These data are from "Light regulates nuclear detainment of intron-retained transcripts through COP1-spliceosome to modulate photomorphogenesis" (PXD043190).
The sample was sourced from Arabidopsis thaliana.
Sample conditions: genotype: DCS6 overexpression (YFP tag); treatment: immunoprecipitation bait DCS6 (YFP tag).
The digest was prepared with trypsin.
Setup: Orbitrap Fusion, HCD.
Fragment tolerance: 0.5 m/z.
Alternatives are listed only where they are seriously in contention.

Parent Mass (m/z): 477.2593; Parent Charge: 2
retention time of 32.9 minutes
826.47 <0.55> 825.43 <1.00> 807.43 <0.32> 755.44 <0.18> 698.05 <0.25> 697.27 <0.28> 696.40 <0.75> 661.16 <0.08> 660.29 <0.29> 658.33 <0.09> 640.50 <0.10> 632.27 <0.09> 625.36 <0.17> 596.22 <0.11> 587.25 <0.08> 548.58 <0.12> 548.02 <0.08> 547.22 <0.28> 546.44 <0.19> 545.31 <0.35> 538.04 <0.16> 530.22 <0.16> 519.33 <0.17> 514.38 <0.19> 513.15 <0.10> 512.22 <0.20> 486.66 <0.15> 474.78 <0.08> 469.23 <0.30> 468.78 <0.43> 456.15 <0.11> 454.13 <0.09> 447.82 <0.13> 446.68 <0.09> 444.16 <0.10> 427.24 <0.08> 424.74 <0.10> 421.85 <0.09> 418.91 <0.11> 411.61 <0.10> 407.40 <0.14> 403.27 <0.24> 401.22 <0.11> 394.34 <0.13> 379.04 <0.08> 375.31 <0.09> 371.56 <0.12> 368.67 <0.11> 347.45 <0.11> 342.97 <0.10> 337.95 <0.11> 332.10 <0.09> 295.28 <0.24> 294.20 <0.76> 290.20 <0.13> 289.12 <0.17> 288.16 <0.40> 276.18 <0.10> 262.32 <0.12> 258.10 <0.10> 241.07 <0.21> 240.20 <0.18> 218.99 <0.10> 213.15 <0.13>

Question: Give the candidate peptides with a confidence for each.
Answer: KEASMLFK
Reliability: confident
Other candidates: none close

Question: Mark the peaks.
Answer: y7 (825.43); y2 (294.20); y6 (696.40); y7 isotope (826.47); b7 (807.43); b6 (660.29); y6 isotope (697.27); b5 (547.22); b2-NH3 (241.07); b2-H2O (240.20); y5 (625.36); b5-NH3 (530.22); y3 (407.40); b2 (258.10); y2-H2O (276.18); b6 isotope (661.16); b5 isotope (548.02)

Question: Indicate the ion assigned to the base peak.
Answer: Peak at m/z 825.43, assigned y7: the last 7 residues (EASMLFK), charge 1+.